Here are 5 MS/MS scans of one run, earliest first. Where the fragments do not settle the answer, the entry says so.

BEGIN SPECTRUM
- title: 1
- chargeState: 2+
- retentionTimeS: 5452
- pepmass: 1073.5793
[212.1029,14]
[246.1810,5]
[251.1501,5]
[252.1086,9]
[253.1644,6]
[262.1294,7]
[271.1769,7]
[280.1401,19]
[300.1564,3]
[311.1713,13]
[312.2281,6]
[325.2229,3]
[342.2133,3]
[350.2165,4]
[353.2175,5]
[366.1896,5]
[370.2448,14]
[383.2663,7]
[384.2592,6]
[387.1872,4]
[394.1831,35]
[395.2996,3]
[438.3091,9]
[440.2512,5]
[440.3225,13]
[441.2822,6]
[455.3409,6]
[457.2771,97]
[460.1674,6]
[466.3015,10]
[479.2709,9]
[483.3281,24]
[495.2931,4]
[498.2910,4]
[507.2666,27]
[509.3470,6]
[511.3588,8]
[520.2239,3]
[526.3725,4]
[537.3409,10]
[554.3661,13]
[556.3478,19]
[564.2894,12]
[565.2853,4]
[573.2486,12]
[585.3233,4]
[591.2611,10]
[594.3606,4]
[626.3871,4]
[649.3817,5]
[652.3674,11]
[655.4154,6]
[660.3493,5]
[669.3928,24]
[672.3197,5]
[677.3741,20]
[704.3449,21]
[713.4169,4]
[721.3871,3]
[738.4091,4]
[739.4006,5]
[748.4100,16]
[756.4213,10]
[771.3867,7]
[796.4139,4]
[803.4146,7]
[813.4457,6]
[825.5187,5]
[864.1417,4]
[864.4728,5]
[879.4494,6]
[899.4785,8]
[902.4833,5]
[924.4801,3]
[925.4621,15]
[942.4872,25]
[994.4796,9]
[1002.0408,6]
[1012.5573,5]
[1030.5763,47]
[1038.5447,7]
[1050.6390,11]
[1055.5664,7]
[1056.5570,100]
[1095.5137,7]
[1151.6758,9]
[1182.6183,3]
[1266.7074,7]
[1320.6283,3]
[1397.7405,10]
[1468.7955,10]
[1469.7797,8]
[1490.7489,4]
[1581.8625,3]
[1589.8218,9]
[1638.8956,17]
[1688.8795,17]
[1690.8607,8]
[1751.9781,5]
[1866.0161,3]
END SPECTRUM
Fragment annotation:
m/z 246.1810: y2
m/z 457.2771: y4
m/z 556.3478: y5
m/z 655.4154: y6
m/z 825.5187: y8
m/z 1050.6390: y10
m/z 1151.6758: y11
m/z 1266.7074: y12
m/z 1397.7405: y13
m/z 1468.7955: y14
m/z 1581.8625: y15
m/z 1638.8956: y16
m/z 1751.9781: y17
m/z 1866.0161: y18
m/z 1002.0408: y19(2+)
m/z 280.1401: b3
m/z 394.1831: b4
m/z 507.2666: b5
m/z 564.2894: b6
m/z 677.3741: b7
m/z 748.4100: b8
m/z 879.4494: b9
m/z 994.4796: b10
m/z 1095.5137: b11
m/z 1320.6283: b13
m/z 1490.7489: b15
m/z 1589.8218: b16
m/z 1688.8795: b17
m/z 342.2133: y3-18
m/z 440.2512: y4-17
m/z 262.1294: b3-18
m/z 660.3493: b7-17
m/z 366.1896: a4
m/z 479.2709: a5
m/z 649.3817: a7
m/z 311.1713: int(VPN)
m/z 312.2281: int(LVV)
m/z 495.2931: int(PQGLV)
m/z 594.3606: int(PQGLVV)
Assignment: AAHNIGLAMDTPQGLVVPNVK with an M+1 precursor
Conf.: firm, 99%
Explained intensity: 43%
Bond coverage: 15 of 20
Protein match: Dihydrolipoamide acetyltransferase component of pyruvate dehydrogenase complex (NEMVEDRAFT_v1g90374, A7RQN7)
Location: 271-291
Taxon: Nematostella vectensis

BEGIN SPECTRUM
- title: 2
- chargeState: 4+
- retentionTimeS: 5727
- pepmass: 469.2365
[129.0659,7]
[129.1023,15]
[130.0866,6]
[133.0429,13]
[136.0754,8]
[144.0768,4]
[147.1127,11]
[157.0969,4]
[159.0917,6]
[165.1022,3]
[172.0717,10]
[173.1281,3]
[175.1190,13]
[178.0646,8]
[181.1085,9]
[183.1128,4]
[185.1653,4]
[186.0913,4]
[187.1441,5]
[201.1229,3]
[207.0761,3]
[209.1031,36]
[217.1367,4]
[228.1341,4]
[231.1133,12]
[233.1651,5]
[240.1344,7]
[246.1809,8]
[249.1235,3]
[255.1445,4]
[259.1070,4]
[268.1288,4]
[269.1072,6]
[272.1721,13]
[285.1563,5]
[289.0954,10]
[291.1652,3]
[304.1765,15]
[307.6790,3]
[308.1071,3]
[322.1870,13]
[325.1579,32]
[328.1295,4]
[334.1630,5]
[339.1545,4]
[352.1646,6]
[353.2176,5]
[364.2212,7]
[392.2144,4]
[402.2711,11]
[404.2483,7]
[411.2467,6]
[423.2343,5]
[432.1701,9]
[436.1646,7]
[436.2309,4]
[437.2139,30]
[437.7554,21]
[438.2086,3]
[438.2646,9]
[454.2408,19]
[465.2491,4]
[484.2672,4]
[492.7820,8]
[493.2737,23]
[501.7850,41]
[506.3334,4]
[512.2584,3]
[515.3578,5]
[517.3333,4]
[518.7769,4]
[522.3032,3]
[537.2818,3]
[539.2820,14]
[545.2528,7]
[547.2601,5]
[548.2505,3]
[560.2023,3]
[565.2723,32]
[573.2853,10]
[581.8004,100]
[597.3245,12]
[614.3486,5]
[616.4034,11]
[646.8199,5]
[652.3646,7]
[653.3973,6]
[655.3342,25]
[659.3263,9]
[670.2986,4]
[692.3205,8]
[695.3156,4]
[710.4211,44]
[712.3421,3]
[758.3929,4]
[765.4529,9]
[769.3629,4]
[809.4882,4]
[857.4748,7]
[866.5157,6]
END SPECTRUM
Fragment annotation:
m/z 175.1190: y1
m/z 272.1721: y2
m/z 614.3486: y4
m/z 307.6790: y4(2+)
m/z 364.2212: y5(2+)
m/z 437.7554: y6(2+)
m/z 501.7850: y7(2+)
m/z 581.8004: y8(2+)
m/z 655.3342: y9(2+)
m/z 209.1031: b2
m/z 322.1870: b3
m/z 437.2139: b4
m/z 565.2723: b5
m/z 712.3421: b6
m/z 255.1445: y2-17
m/z 411.2467: y3-17
m/z 597.3245: y4-17
m/z 857.4748: y6-17
m/z 493.2737: y7-17(2+)
m/z 573.2853: y8-17(2+)
m/z 646.8199: y9-17(2+)
m/z 304.1765: b3-18
m/z 547.2601: b5-18
m/z 548.2505: b5-17
m/z 695.3156: b6-17
m/z 181.1085: a2
m/z 289.0954: int(C[+57.0215]Q)
m/z 308.1071: int(FC[+57.0215])
m/z 436.1646: int(QFC[+57.0215])
m/z 133.0429: imm(C(cam))
m/z 159.0917: imm(W)
Assignment: HALDQFC[+57.0215]QFLWRPR
Conf.: firm, 99%
Explained intensity: 50%
Bond coverage: 11 of 13
Protein match: RRM domain-containing protein (NEMVEDRAFT_v1g113484, A7SCN6)
Location: 528-541
Taxon: Nematostella vectensis

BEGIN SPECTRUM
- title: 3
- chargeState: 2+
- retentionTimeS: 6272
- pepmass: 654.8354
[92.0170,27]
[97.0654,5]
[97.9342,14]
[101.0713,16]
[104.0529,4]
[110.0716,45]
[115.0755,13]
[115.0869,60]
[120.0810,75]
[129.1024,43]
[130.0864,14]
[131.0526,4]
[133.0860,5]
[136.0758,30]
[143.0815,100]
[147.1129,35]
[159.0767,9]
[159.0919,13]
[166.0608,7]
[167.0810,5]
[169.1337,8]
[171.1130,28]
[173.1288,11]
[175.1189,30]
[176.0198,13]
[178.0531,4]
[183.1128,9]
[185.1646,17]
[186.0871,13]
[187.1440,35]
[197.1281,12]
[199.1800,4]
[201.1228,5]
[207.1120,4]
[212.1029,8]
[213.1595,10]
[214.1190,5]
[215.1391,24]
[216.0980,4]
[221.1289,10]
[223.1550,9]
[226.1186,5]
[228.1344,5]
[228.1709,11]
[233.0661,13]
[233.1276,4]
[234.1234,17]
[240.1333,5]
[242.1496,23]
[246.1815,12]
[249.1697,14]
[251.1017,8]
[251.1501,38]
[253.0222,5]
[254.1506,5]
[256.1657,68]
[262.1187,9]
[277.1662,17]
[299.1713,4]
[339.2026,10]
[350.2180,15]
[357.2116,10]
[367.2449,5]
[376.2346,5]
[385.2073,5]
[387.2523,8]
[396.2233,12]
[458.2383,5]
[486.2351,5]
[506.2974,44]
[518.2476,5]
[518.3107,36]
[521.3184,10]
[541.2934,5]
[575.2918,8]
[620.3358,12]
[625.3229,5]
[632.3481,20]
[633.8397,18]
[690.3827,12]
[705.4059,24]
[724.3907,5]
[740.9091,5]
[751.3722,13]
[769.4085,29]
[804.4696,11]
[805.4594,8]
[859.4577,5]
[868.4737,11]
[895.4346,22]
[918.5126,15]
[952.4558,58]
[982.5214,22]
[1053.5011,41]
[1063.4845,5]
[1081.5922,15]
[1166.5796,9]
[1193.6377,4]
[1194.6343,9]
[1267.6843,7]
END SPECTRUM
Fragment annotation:
m/z 147.1129: y1
m/z 246.1815: y2
m/z 506.2974: y4
m/z 620.3358: y5
m/z 895.4346: y8
m/z 952.4558: y9
m/z 1053.5011: y10
m/z 1166.5796: y11
m/z 143.0815: b1
m/z 256.1657: b2
m/z 357.2116: b3
m/z 1063.4845: b10
m/z 129.1024: y1-18
m/z 130.0864: y1-17
m/z 518.2476: y10-18(2+)
m/z 339.2026: b3-18
m/z 396.2233: b4-18
m/z 115.0869: a1
m/z 228.1709: a2
m/z 216.0980: int(TGG)
m/z 104.0529: imm(M)
m/z 136.0758: imm(Y)
Assignment: [+43.0058]-VLTGGSMNPYVK
Conf.: good, 90%
Explained intensity: 38%
Bond coverage: 8 of 11
Protein match: alanine transaminase (NEMVEDRAFT_v1g236165, A7T0S1)
Location: 19-30
Taxon: Nematostella vectensis

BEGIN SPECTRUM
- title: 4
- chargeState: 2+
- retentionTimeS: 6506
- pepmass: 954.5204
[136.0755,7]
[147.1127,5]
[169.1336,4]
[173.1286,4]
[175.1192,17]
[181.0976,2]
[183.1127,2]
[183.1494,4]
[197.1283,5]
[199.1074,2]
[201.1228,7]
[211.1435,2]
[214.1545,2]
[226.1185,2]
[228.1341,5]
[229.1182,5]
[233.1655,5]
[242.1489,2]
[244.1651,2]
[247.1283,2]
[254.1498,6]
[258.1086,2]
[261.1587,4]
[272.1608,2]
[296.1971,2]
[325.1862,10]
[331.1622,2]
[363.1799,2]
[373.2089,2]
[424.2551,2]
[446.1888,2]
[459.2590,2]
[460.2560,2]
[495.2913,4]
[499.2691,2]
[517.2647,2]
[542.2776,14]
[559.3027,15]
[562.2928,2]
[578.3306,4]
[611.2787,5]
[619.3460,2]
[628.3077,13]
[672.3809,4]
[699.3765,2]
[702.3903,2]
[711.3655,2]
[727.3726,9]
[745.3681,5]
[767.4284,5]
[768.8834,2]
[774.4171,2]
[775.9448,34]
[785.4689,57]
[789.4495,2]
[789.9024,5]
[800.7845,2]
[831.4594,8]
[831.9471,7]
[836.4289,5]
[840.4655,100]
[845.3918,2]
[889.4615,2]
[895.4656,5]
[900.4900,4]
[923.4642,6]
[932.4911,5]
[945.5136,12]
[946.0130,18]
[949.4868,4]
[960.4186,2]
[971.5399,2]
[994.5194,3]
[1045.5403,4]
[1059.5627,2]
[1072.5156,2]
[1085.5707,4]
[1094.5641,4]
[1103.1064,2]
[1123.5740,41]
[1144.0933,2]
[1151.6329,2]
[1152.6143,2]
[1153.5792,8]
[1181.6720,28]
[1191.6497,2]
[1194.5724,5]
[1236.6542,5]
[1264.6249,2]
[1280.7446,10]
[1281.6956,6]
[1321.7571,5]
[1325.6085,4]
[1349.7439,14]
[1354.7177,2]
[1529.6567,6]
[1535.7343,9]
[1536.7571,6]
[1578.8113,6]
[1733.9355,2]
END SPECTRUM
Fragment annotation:
m/z 175.1192: y1
m/z 363.1799: y3
m/z 559.3027: y5
m/z 672.3809: y6
m/z 785.4689: y7
m/z 900.4900: y8
m/z 971.5399: y9
m/z 1181.6720: y11
m/z 1280.7446: y12
m/z 775.9448: y14(2+)
m/z 840.4655: y15(2+)
m/z 229.1182: b2
m/z 628.3077: b5
m/z 727.3726: b6
m/z 1123.5740: b10
m/z 562.2928: b10(2+)
m/z 1236.6542: b11
m/z 1349.7439: b12
m/z 1733.9355: b16
m/z 542.2776: y5-17
m/z 767.4284: y14-17(2+)
m/z 831.4594: y15-18(2+)
m/z 831.9471: y15-17(2+)
m/z 889.4615: y16-17(2+)
m/z 611.2787: b5-17
m/z 460.2560: b8-18(2+)
m/z 201.1228: a2
m/z 699.3765: a6
m/z 945.5136: prec-18(2+)
m/z 946.0130: prec-17(2+)
m/z 169.1336: int(VP-28)
m/z 183.1494: int(PI-28)
m/z 197.1283: int(VP)
m/z 211.1435: int(PI)
m/z 254.1498: int(PVG)
Assignment: IDENRVPIADLIPVGMR
Conf.: fair, 75%

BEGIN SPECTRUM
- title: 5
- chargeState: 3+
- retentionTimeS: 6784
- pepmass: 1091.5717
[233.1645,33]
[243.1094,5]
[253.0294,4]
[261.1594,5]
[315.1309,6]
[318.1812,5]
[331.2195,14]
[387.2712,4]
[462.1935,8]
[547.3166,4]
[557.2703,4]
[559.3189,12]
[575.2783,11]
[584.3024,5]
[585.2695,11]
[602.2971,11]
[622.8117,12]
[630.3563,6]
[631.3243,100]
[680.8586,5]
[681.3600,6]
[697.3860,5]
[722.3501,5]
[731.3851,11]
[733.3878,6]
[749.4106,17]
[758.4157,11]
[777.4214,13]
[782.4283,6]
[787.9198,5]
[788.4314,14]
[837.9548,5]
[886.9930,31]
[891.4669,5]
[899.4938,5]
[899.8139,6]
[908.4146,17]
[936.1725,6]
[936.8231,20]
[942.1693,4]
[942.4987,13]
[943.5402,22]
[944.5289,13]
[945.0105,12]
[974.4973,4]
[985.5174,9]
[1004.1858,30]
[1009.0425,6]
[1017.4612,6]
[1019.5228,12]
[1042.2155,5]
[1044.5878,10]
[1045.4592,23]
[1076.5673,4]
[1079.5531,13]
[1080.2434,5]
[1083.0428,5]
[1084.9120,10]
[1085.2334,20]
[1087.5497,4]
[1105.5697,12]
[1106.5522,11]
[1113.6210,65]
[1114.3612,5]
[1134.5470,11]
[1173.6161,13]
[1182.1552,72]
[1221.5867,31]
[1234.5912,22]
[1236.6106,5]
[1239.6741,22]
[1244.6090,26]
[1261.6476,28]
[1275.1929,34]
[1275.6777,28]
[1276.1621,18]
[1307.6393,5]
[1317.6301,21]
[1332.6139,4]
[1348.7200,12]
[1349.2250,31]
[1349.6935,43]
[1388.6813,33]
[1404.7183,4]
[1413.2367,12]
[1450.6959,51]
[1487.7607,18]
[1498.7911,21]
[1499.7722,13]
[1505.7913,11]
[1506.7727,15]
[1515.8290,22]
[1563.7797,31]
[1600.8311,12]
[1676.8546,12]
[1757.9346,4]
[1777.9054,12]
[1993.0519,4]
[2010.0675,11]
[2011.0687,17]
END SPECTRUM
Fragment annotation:
m/z 331.2195: y2
m/z 1261.6476: y10
m/z 631.3243: y10(2+)
m/z 680.8586: y11(2+)
m/z 731.3851: y12(2+)
m/z 787.9198: y13(2+)
m/z 886.9930: y15(2+)
m/z 1113.6210: y19(2+)
m/z 1182.1552: y20(2+)
m/z 1239.6741: y21(2+)
m/z 1275.1929: y22(2+)
m/z 1348.7200: y23(2+)
m/z 1505.7913: y26(2+)
m/z 1004.1858: y26(3+)
m/z 261.1594: b2
m/z 318.1812: b3
m/z 575.2783: b5
m/z 722.3501: b6
m/z 908.4146: b8
m/z 2010.0675: b18
m/z 1244.6090: y10-17
m/z 622.8117: y10-17(2+)
m/z 557.2703: b5-18
m/z 1993.0519: b18-17
m/z 233.1645: a2
m/z 1084.9120: prec-18(3+)
m/z 1085.2334: prec-17(3+)
m/z 243.1094: int(NQ)
m/z 315.1309: int(GEQ)
m/z 681.3600: y11(2+)+i
m/z 1349.2250: y23(2+)+i
m/z 2011.0687: b18+i
Assignment: FIGEQFADHPIKDVVLTVPPFFNQAERR with an M+2 precursor
Conf.: good, 90%
Explained intensity: 44%
Bond coverage: 13 of 27
Protein match: Hypoxia up-regulated protein 1 (NEMVEDRAFT_v1g172038, A7SM46)
Location: 153-180
Taxon: Nematostella vectensis

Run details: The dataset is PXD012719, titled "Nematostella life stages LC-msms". Sample origin: Nematostella vectensis. Digestion of the proteins employed trypsin. Note that the data were acquired on Q Exactive with HCD fragmentation.